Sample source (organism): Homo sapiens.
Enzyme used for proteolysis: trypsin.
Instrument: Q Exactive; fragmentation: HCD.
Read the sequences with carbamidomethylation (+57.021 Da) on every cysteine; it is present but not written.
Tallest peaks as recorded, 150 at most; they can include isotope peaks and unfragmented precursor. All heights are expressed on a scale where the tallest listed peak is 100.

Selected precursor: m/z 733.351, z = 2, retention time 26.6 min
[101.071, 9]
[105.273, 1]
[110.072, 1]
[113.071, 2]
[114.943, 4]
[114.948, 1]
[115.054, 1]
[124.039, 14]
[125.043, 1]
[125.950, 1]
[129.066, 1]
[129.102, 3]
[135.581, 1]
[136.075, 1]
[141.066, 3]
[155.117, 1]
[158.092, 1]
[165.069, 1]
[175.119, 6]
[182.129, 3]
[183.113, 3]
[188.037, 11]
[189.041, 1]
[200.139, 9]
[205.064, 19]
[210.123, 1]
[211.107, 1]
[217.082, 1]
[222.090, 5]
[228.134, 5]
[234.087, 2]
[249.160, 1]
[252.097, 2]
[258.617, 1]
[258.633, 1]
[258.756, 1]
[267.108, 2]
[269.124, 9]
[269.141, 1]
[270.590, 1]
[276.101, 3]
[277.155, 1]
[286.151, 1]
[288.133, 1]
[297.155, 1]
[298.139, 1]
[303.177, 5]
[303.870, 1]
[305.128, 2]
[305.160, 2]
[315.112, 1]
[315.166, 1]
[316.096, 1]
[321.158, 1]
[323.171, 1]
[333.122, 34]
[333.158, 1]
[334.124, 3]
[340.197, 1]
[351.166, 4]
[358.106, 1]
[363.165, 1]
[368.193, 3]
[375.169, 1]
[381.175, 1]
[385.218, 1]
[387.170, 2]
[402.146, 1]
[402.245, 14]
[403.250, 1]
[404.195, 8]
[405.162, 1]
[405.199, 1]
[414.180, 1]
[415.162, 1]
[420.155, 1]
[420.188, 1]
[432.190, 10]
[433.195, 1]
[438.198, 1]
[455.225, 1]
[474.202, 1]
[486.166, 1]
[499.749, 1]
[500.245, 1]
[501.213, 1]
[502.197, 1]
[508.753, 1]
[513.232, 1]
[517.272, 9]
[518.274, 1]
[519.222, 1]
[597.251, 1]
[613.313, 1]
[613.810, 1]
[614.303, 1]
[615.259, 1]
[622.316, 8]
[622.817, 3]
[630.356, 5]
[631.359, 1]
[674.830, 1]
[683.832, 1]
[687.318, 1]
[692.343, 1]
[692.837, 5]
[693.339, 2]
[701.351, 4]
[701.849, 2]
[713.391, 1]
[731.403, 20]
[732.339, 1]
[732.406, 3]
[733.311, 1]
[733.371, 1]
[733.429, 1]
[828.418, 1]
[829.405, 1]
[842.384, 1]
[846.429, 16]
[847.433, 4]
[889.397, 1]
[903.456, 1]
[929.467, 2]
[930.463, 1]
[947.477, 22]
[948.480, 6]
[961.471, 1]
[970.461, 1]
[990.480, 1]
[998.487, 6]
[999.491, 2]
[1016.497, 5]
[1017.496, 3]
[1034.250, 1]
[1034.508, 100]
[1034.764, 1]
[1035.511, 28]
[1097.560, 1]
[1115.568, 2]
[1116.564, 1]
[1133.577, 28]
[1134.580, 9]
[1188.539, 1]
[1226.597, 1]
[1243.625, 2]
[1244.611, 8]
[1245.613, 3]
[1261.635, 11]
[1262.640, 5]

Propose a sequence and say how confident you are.
GM[+15.9949]QVSTDTLDVQR - confident, 99%

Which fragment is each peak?
- 101.071: imm Q
- 141.066: b2-CH4SO+
- 158.092: y1-NH3+
- 175.119: y1+
- 200.139: internal-QV-CO
- 205.064: b2+
- 217.082: internal-TD
- 228.134: internal-QV
- 269.124: b3-CH4SO+
- 276.101: internal-M[+15.9949]Q
- 286.151: y2-NH3+
- 297.155: internal-QVS-H2O
- 303.177: y2+
- 305.128: a3+
- 315.112: b3-H2O+
- 315.166: internal-QVS
- 316.096: b3-NH3+
- 333.122: b3+
- 334.124: b3+ isotope
- 368.193: b4-CH4SO+
- 375.169: internal-M[+15.9949]QV
- 385.218: y3-NH3+
- 402.245: y3+
- 403.250: y3+ isotope
- 404.195: a4+
- 405.162: internal-STDT
- 405.199: a4+ isotope
- 414.180: b4-H2O+
- 415.162: b4-NH3+
- 432.190: b4+
- 433.195: b4+ isotope
- 455.225: b5-CH4SO+
- 500.245: y4-NH3+
- 501.213: b5-H2O+
- 502.197: b5-NH3+
- 508.753: y9-H2O++
- 517.272: y4+
- 518.274: y4+ isotope
- 519.222: b5+
- 622.316: y11-H2O++
- 622.817: y11-H2O++ isotope
- 630.356: y5+
- 631.359: y5+ isotope
- 701.351: precursor-CH4SO++
- 701.849: precursor-CH4SO++ isotope
- 713.391: y6-H2O+
- 731.403: y6+
- 732.406: y6+ isotope
- 828.418: y7-H2O+
- 829.405: y7-NH3+
- 846.429: y7+
- 847.433: y7+ isotope
- 929.467: y8-H2O+
- 930.463: y8-H2O+ isotope
- 947.477: y8+
- 948.480: y8+ isotope
- 1016.497: y9-H2O+
- 1017.496: y9-H2O+ isotope
- 1034.508: y9+
- 1035.511: y9+ isotope
- 1115.568: y10-H2O+
- 1116.564: y10-H2O+ isotope
- 1133.577: y10+
- 1134.580: y10+ isotope
- 1243.625: y11-H2O+
- 1244.611: y11-NH3+
- 1245.613: y11-NH3+ isotope
- 1261.635: y11+
- 1262.640: y11+ isotope

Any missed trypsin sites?
There are none.

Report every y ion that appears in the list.
y1, y2, y3, y4, y5, y6, y7, y8, y9, y10 and y11.

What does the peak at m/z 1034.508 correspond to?
What appears at m/z 1034.508 is y9+, namely the last 9 residues (STDTLDVQR), charge 1+.

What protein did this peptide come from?
Nebulette (NEBL, O76041), residues 498 to 510.